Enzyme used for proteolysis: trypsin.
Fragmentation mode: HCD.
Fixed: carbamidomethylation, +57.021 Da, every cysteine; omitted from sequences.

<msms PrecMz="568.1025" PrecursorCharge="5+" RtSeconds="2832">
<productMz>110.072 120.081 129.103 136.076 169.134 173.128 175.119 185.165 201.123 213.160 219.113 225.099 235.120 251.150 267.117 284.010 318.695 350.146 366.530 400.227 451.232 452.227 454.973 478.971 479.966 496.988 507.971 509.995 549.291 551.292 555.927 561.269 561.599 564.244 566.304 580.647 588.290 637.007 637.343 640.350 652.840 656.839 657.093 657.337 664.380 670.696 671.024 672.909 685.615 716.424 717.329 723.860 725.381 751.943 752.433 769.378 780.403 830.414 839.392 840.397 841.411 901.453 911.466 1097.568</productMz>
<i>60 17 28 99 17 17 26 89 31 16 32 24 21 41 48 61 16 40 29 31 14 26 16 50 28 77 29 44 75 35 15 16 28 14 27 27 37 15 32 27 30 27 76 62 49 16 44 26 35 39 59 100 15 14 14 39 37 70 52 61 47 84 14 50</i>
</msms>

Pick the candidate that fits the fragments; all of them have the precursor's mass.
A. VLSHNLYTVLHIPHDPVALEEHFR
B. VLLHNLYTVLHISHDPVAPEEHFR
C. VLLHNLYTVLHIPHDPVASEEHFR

VLSHNLYTVLHIPHDPVALEEHFR, listed as A. Series b and y, matched ions: 17 for A, 5 for B and 4 for C.

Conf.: very strong, 99%
Identified fragments: 110.072 [imm. H], 120.081 [imm. F], 136.076 [imm. Y], 173.128 [internal-LS-28], 175.119 [y1], 185.165 [a2], 201.123 [internal-LS], 213.160 [b2], 225.099 [internal-SH], 235.120 [internal-PH], 251.150 [internal-LH], 350.146 [internal-PHD], 366.530 [y9^3], 451.232 [y7^2], 452.227 [internal-LSHN], 549.291 [y9^2], 551.292 [b5], 580.647 [b15^3], 588.290 [y4], 637.007 [y16^3], 637.343 [y16^3 13C], 664.380 [b6], 670.696 [y17^3], 717.329 [y5], 723.860 [y12^2], 780.403 [y13^2], 830.414 [y6], 901.453 [y7], 911.466 [b8-17], 1097.568 [y9]